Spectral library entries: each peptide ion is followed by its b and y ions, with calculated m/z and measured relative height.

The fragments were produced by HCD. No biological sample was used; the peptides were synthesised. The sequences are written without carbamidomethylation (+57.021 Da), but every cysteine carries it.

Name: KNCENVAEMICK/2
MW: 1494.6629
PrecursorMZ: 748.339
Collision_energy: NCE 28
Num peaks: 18
147.113 17 y1
243.145 4 b2
307.143 100 y2
403.176 3 b3
420.228 25 y3
551.268 30 y4
680.311 14 y5
684.291 11 y11++
745.330 13 b6
751.348 44 y6
816.367 10 b7
945.409 32 b8
964.459 19 y8
1076.450 33 b9
1189.534 37 b10
1253.532 21 y10
1349.565 10 b11
1367.575 35 y11

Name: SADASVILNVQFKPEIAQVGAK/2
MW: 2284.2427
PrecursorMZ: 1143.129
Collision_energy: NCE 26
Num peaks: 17
275.171 24 y3
432.173 19 b5
531.241 23 b6
644.325 24 b7
821.470 24 y15++
878.012 25 y16++
912.515 100 y9
970.520 44 b10
1040.610 30 y10
1064.094 20 y20++
1187.678 43 y11
1245.647 20 b12
1315.737 43 y12
1414.805 28 y13
1528.848 51 y14
1641.932 48 y15
1755.016 28 y16

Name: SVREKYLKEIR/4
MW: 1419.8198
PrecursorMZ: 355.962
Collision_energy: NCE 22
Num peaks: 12
175.119 31 y1
288.203 56 y2
335.534 19 b8+++
378.549 25 b9+++
411.248 51 y6++
412.247 100 y9+++
417.246 66 y3
438.751 19 b7++
445.270 66 y10+++
502.798 27 b8++
545.341 19 y4
600.346 17 b5

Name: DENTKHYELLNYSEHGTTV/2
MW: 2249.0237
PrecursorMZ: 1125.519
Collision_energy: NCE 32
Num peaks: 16
110.071 100 imm(H)
118.086 3 y1
219.134 5 y2
245.077 20 b2
359.120 18 b3
460.167 17 b4
514.262 41 y5
643.305 5 y6
679.323 6 b11++
730.337 12 y7
888.385 14 b7
893.400 11 y8
937.421 7 b15++
1007.443 9 y9
1017.427 10 b8
1130.511 10 b9

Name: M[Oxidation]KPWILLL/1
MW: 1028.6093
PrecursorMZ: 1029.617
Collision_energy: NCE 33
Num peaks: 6
276.138 75 b2
559.270 58 b4
672.354 83 b5
754.486 100 y6
785.438 80 b6
898.522 29 b7

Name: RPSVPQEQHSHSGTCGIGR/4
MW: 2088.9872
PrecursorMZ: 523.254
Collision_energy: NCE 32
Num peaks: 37
175.119 7 y1
232.140 20 y2
254.161 6 b2
269.161 6 b5++
281.642 18 y5++
332.166 5 y6++
333.190 5 b6++
341.193 20 b3
345.224 11 y3
397.711 7 b7++
402.246 66 y4
428.546 13 b11+++
440.262 100 b4
457.557 5 b12+++
476.564 12 b13+++
510.247 15 b14+++
516.238 15 y10++
530.270 4 b9++
550.918 29 y15+++
562.277 43 y5
573.786 9 b10++
584.767 27 y11++
642.316 22 b11++
648.797 6 y12++
663.324 12 y6
665.373 20 b6
685.832 6 b12++
713.318 25 y13++
714.342 12 b13++
720.346 16 y7
764.866 8 b14++
794.416 16 b7
807.378 17 y8
825.874 14 y15++
922.474 7 b8
944.437 5 y9
1031.469 7 y10